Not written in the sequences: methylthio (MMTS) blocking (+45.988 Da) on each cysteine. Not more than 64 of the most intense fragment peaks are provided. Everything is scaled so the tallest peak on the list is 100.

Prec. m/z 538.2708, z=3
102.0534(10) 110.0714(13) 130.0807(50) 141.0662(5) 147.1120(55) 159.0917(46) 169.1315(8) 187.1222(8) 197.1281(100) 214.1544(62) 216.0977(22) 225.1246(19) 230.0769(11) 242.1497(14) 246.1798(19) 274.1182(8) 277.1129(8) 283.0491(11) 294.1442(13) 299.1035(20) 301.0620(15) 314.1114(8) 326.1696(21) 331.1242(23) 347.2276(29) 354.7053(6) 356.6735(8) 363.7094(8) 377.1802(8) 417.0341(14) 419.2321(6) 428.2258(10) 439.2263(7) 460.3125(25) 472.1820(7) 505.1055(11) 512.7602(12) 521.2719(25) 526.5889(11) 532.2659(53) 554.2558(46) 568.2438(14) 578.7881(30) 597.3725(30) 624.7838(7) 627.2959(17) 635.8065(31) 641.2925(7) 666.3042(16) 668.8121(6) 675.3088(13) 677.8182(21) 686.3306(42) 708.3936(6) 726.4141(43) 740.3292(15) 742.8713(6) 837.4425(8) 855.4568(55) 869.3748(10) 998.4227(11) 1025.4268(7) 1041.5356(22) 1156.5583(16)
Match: QLTNDWEEHLTVK
Confidence: confident, 99%
Could also be: n/a
Elemental formula: C71H109N19O24
Theoretical neutral mass: 1611.7893 Da
Precursor mass error: +0.8 ppm
Explained intensity: 71%
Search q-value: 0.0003
Order not fixed by the main ion series: none
Annotation:
- 102.05: imm E
- 110.07: imm H
- 147.11: y1
- 159.09: imm W
- 214.15: a2
- 216.10: int(TN)
- 225.12: b2-NH3
- 230.08: int(ND)
- 242.15: b2
- 246.18: y2
- 326.17: b3-NH3
- 331.12: int(TND)
- 347.23: y3
- 354.71: y6-H2O++
- 363.71: y6++
- 439.23: b4-H2O
- 460.31: y4
- 512.76: y8-NH3++
- 521.27: y8++
- 532.27: precursor-H2O+++
- 554.26: b5-H2O
- 568.24: b9-H2O++
- 578.79: y9++
- 597.37: y5
- 624.78: b10-H2O++
- 627.30: y10-NH3++
- 635.81: y10++
- 675.31: b11-H2O++
- 677.82: y11-NH3++
- 686.33: y11++
- 726.41: y6
- 740.33: b6-H2O
- 742.87: y12++
- 837.44: y7-H2O
- 855.46: y7
- 869.37: b7-H2O
- 998.42: b8-H2O
- 1041.54: y8
- 1156.56: y9

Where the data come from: Sample from Paramecium triaurelia. Sample details: strain: 51; material: whole cells; time: about 1.5 h before onset of autogamy; extract: anti-FLAG immunoprecipitation. Cleavage enzyme: trypsin. Analysis was carried out on LTQ Orbitrap Elite.